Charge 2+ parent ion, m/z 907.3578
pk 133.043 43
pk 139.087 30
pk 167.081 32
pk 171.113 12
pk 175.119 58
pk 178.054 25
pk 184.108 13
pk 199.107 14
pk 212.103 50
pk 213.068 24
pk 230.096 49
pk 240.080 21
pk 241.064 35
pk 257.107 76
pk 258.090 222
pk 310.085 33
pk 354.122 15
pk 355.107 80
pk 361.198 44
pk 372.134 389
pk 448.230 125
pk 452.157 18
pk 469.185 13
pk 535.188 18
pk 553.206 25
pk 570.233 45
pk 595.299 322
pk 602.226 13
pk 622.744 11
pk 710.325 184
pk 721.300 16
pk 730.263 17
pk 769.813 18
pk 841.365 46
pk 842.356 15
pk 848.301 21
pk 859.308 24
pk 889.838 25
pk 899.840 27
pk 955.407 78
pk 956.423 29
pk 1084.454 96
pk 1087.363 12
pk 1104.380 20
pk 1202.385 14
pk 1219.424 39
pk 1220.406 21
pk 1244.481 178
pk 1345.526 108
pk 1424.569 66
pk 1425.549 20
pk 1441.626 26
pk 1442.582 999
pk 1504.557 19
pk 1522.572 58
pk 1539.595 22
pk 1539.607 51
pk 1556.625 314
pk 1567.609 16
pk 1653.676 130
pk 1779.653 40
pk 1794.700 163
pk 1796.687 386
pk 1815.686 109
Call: C[Carbamidomethyl]PNPTC[Carbamidomethyl]ENMN[Deamidated]FSWR, 99%
Error: -0.4 ppm
Species: Homo sapiens
Precursor neutral mass: 1812.701 Da
Ions assigned:
pk 133.043 43 a1
pk 139.087 30 ?
pk 167.081 32 ?
pk 171.113 12 int PT-CO
pk 175.119 58 y1
pk 178.054 25 ?
pk 184.108 13 int PN-CO
pk 199.107 14 int PT
pk 212.103 50 int PN
pk 213.068 24 ?
pk 230.096 49 a2
pk 240.080 21 b2-H2O
pk 241.064 35 ?
pk 257.107 76 ?
pk 258.090 222 b2
pk 310.085 33 ?
pk 354.122 15 b3-H2O
pk 355.107 80 b3-NH3
pk 361.198 44 y2
pk 372.134 389 b3
pk 448.230 125 y3
pk 452.157 18 b4-NH3
pk 469.185 13 b4
pk 535.188 18 ?
pk 553.206 25 b5-NH3
pk 570.233 45 b5
pk 595.299 322 y4
pk 602.226 13 int PTC[Carbamidomethyl]EN
pk 622.744 11 y9^2
pk 710.325 184 y5
pk 721.300 16 ?
pk 730.263 17 b6
pk 769.813 18 y12-H2O^2
pk 841.365 46 y6
pk 842.356 15 ?
pk 848.301 21 ?
pk 859.308 24 b7
pk 889.838 25 ?
pk 899.840 27 ?
pk 955.407 78 y7
pk 956.423 29 ?
pk 1084.454 96 y8
pk 1087.363 12 b9-NH3
pk 1104.380 20 b9
pk 1202.385 14 b10-NH3
pk 1219.424 39 b10
pk 1220.406 21 ?
pk 1244.481 178 y9
pk 1345.526 108 y10
pk 1424.569 66 y11-H2O
pk 1425.549 20 y11-NH3
pk 1441.626 26 ?
pk 1442.582 999 y11
pk 1504.557 19 ?
pk 1522.572 58 ?
pk 1539.595 22 y12-NH3
pk 1539.607 51 ?
pk 1556.625 314 y12
pk 1567.609 16 ?
pk 1653.676 130 y13
pk 1779.653 40 ?
pk 1794.700 163 ?
pk 1796.687 386 ?
pk 1815.686 109 ?

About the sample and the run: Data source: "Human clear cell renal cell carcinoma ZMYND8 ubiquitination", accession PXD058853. Sample species: Homo sapiens. Proteolytic enzyme: trypsin. Data were collected on LTQ Orbitrap Elite. Fragments with a clear isotope pattern were recalculated as singly charged ions.